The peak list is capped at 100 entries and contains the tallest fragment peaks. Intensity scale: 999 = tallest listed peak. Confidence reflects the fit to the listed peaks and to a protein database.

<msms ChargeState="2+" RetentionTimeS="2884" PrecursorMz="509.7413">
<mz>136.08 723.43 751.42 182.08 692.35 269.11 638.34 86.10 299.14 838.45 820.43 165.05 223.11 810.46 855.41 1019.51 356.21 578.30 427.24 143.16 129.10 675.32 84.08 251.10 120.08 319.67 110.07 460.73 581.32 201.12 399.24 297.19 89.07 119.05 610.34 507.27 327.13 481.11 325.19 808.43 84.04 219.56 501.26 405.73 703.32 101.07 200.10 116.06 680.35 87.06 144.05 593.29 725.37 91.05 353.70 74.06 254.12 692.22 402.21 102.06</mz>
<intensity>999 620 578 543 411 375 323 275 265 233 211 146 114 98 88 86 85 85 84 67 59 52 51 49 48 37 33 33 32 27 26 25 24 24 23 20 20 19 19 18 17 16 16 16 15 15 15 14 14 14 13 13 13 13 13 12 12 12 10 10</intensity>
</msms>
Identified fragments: y4 507.27 | y5 +A 578.30 | y6 +N 692.35 | y7 +Y 855.41 | b2 +YY 327.13 | y6-NH3 675.32 | a2 299.14 | imm. N 87.06 | imm. F 120.08 | imm. Y 136.08
First choice: YYNANRAF
How sure: secure
PTMs: none
Elemental formula: C47H63N13O13
Theoretical neutral mass: 1017.4668 Da
Error: +1.2 ppm
Intensity explained: 30%
Taxon: Homo sapiens
Order not shown by the fragments: N5-F8

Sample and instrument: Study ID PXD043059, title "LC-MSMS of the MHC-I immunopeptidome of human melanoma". The biological source of the sample is Homo sapiens. Tissue or cell lysis in CHAPS buffer, MHC I immunoprecipitation with W6/32 antibody beads, acid elution, C18 stage-tip peptide isolation; nanoLC-MS/MS on Orbitrap (Q Exactive HF / HF-X), positive mode, data-dependent acquisition. Conditions of this sample: extract: MHC class I immunoprecipitated peptides. The peptides were not produced by a protease digestion step.